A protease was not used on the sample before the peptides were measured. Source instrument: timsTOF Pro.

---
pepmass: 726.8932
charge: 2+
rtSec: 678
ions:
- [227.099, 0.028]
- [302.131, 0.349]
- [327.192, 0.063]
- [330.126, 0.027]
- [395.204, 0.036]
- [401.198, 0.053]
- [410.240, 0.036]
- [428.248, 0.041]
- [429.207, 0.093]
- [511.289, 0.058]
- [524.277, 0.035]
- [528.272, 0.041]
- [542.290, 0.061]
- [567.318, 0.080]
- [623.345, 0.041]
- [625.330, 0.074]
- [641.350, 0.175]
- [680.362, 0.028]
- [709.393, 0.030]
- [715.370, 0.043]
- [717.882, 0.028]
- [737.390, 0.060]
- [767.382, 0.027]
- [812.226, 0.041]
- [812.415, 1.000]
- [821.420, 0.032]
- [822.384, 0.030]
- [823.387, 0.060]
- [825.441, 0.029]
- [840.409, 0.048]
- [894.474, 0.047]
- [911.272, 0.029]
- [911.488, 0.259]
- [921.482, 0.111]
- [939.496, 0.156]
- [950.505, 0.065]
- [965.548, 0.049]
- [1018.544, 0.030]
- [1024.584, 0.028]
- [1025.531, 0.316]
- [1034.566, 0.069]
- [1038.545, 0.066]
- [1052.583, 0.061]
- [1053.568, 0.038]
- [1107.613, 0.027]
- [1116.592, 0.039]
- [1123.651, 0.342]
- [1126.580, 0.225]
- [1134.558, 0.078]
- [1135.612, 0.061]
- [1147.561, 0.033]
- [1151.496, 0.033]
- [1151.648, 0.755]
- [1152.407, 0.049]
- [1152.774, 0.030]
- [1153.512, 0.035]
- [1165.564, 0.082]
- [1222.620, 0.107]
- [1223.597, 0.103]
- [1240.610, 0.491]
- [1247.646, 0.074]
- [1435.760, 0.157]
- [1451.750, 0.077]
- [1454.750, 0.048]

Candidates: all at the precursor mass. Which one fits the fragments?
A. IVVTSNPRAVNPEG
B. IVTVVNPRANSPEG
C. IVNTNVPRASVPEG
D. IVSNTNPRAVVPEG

C
Matched b and y ions stand at 3 for A, 3 for B, 14 for C and 5 for D.

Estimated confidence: confident, 99%
Assignments: 302.131 y3; 401.198 y4; 715.370 y7; 812.415 y8; 911.488 y9; 1025.531 y10; 1126.580 y11; 1240.610 y12; 428.248 b4; 542.290 b5; 641.350 b6; 965.548 b9; 1052.583 b10; 1151.648 b11; 1222.620 y12-H2O; 1223.597 y12-NH3; 410.240 b4-H2O; 524.277 b5-H2O; 623.345 b6-H2O; 1034.566 b10-H2O; 567.318 b11-H2O²⁺; 680.362 b13-H2O²⁺; 1024.584 a10; 1123.651 a11; 717.882 precursor-H2O²⁺; 227.099 int. PE; 429.207 int. VNTN